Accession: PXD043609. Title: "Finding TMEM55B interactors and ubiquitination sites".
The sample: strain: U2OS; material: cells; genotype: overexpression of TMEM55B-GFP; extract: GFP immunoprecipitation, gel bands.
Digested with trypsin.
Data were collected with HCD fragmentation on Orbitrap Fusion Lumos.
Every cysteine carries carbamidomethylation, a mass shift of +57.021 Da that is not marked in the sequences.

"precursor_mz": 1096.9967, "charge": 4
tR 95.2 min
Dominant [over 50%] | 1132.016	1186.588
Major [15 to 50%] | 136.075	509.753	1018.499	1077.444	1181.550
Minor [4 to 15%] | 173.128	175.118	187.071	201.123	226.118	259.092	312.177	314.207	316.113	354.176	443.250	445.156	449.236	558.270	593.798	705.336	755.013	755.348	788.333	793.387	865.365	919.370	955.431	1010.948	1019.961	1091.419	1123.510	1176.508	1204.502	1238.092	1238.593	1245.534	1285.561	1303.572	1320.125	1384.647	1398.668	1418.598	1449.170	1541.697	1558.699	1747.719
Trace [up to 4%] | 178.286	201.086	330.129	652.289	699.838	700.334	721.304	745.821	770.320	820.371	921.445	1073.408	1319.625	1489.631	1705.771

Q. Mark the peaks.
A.
imm(Y) 136.075
a2 173.128
y1 175.118
int(DA) 187.071
int(AE) 201.086
b2 201.123
int(PQ) 226.118
int(EE) 259.092
y2 312.177
b3 314.207
int(DAE) 316.113
int(AEE) 330.129
int(PQQ) 354.176
b4 443.250
int(DAEE) 445.156
y3 449.236
y10^2 509.753
int(PQQGF) 558.270
y12^2 593.798
y14^2 699.838
y14^2 isotope 700.334
int(PQQGFF) 705.336
y21^3 755.013
y21^3 isotope 755.348
b7-H2O 770.320
b7 788.333
y7 793.387
b8 919.370
y9 921.445
y18^2 955.431
y19-NH3^2 1010.948
y10 1018.499
b10-H2O 1073.408
b10 1091.419
y21-NH3^2 1123.510
y21^2 1132.016
a11 1176.508
y22^2 1181.550
y12 1186.588
b11 1204.502
y23^2 1238.092
y23^2 isotope 1238.593
b12-H2O 1285.561
b12 1303.572
y24^2 1319.625
y24^2 isotope 1320.125
y14 1398.668
b13 1418.598
b14 1489.631
y28^2 1541.697
y15 1558.699
y16 1705.771
b16 1747.719

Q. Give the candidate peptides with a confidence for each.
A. SLLEDDDMGDLVDAEEYLVPQQGFFCPDPAPGAGGMVHHR, 99%

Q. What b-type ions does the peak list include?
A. b2, b3, b4, b7, b8, b10, b11, b12, b13, b14 and b16.

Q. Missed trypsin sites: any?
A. None present.